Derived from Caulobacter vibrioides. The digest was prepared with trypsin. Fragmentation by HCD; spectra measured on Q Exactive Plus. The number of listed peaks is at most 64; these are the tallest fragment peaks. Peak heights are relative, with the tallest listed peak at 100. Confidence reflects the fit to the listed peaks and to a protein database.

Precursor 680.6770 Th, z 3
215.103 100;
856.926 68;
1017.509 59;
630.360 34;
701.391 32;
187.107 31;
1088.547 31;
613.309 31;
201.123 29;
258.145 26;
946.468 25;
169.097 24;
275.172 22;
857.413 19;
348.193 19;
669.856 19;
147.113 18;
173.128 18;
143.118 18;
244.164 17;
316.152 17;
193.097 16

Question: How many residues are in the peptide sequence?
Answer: Length: 20 residues.

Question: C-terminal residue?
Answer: Lysine (K)

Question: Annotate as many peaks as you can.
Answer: 147.11 y1 | 275.17 y2 | 630.36 y6 | 701.39 y7 | 946.47 y9 | 1017.51 y10 | 1088.55 y11 | 613.31 y12++ | 669.86 y13++ | 856.93 y17++ | 215.10 b2 | 258.15 y2-NH3 | 187.11 a2 | 173.13 int. LS-CO | 201.12 int. LS | 316.15 int. DLS

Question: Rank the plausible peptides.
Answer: VDLSSAELHAANMAGANLQK (99%)

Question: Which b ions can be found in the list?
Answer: b2.

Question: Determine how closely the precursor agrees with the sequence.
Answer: The error is -0.7 ppm relative to the theoretical m/z of 680.6775.

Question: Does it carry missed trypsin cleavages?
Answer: Missed cleavages: none.